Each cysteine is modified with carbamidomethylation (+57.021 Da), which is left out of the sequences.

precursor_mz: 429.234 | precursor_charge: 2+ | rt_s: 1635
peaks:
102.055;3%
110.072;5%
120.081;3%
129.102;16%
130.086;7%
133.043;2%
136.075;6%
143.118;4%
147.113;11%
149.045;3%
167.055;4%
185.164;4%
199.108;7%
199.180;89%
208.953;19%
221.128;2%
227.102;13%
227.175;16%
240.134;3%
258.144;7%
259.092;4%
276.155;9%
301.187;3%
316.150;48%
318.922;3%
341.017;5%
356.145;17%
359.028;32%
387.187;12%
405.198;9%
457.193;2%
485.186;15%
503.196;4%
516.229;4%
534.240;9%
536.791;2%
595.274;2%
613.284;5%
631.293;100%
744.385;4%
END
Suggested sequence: LIPEEEK (moderate, 65%); or LLPEEEK (very low, 30%)
These differ only by I and L, which have the same mass.
Peaks accounted for under the best match:
imm E: 102.06
y1-H2O+: 129.10
y1-NH3+: 130.09
y1+: 147.11
int PE-CO: 199.11
a2+: 199.18
int PE: 227.10
b2+: 227.18
y2-H2O+: 258.14
int EE: 259.09
y2+: 276.16
y5++: 316.15
int PEE: 356.15
y3-H2O+: 387.19
y3+: 405.20
int PEEE: 485.19
y4-H2O+: 516.23
y4+: 534.24
y5-H2O+: 613.28
y5+: 631.29

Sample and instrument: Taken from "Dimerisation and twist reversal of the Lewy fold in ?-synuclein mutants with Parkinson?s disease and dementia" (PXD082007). Species of origin: Homo sapiens. Conditions of this sample: material: brain; extract: sarkosyl-insoluble fraction; method: label-free LC-MS/MS, Q Exactive Plus. Protease for the digest: trypsin. The peptide ions were fragmented by HCD.